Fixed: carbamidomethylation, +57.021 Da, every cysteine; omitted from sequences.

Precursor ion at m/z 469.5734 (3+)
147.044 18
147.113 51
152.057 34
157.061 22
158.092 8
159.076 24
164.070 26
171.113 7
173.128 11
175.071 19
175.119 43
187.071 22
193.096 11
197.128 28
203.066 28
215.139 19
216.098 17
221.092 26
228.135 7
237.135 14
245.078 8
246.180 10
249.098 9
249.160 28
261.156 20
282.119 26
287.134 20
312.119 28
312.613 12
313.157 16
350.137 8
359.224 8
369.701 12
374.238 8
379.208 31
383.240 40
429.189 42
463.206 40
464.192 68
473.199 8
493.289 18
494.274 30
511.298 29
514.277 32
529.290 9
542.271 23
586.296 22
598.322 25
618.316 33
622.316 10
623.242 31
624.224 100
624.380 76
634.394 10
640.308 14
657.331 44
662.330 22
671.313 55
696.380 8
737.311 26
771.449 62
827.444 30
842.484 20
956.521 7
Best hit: YGETNAFIQHVK (prob. 99%)
Modified residues: none
Mass error: -0.5 ppm
Explained intensity: 28%
Cleavages seen: 11 of 11
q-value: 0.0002
Observed mass: 1405.698 Da
Ion assignments: 147.113 y(1) | 193.096 a(2) | 221.092 b(2) | 246.180 y(2) | 287.134 int(TNA) | 350.137 b(3) | 379.208 int(IQH) | 383.240 y(3) | 493.289 y(4)-H2O | 494.274 y(4)-NH3 | 511.298 y(4) | 529.290 y(9)++ | 622.316 y(11)++ | 624.380 y(5) | 771.449 y(6) | 842.484 y(7) | 956.521 y(8)

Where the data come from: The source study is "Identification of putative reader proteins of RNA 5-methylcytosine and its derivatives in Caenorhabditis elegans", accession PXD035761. The analysed material came from Caenorhabditis elegans. Sample details: material: whole worm lysate, RNA bait pulldown; time: gravid adult; medium: NGM plates with E. coli HB101. Cleavage enzyme: trypsin. Instrument | Q Exactive. Multiply charged fragments may be listed at their singly charged m/z, since the data were charge-deconvoluted.